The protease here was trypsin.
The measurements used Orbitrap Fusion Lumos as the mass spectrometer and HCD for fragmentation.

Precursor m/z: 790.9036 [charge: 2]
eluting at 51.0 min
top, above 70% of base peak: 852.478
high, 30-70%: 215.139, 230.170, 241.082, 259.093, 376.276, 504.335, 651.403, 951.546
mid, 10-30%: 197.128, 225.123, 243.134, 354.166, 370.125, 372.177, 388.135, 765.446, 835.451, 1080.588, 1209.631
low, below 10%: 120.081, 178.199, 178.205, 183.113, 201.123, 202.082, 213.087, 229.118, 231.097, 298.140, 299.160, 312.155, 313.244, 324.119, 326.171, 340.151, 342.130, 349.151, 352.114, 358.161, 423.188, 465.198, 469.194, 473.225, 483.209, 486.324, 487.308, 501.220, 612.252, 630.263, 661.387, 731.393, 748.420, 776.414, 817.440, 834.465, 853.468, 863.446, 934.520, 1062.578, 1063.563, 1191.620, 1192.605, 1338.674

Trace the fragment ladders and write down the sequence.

At charge 2+, a precursor m/z of 790.9036 gives a neutral mass of 1579.793 Da.

Stepping through the y ions from the C-terminus, beginning from water plus a proton (19.018):
y1 376.276: +357.258 = K(+229.16)
y2 504.335: +128.059 = Q
y3 651.403: +147.068 = F
y4 765.446: +114.043 = N
y5 852.478: +87.032 = S
y6 951.546: +99.068 = V
y7 1080.588: +129.042 = E
y8 1209.631: +129.043 = E
y9 1338.674: +129.043 = E
Delta (MH+ - last y): 242.13 = a gap that may be E + L/I (this step gives no order)

Series: b; read from: N-terminus; start: a proton (1.007):
b2 243.134: +242.127 = a gap that may be E + L/I (this step gives no order)
b3 372.177: +129.043 = E
b4 501.220: +129.043 = E
b5 630.263: +129.043 = E

So far the sequence reads <gap 242.127>EEEVSNFQK(+229.16), with masses in place of the unread parts.

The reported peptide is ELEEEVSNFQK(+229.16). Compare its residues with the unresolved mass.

The gap of 242.127 is EL, calculated 242.127.
Its calculated mass is 1579.793 Da, and the precursor gives 1579.793.

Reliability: 99%
Ions assigned:
y_5: 852.478
y_1: 376.276
y_2: 504.335
y_3: 651.403
a_2: 215.139
y_6: 951.546
int EE: 259.093
int EE-H2O: 241.082
tag ion: 230.170
y_4: 765.446
b_2: 243.134
y_7: 1080.588
b_2-H2O: 225.123
int EEE-H2O: 370.125
b_3-H2O: 354.166
int EEE: 388.135
y_5-NH3: 835.451
y_8: 1209.631
b_3: 372.177
y_2-NH3: 487.308
b_4-H2O: 483.209
y_4-NH3: 748.420
y_6-NH3: 934.520
b_4: 501.220
int EE-CO: 231.097
y_9: 1338.674
y_2-H2O: 486.324
int EV: 229.118
y_5-H2O: 834.465
int EEV-H2O: 340.151
y_7-H2O: 1062.578
b_5: 630.263
y_7-NH3: 1063.563
int SN: 202.082
int SNF: 349.151
int EEV: 358.161
y_8-H2O: 1191.620
y_8-NH3: 1192.605
int EV-CO: 201.123
immonium F: 120.081
b_5-H2O: 612.252
a_4: 473.225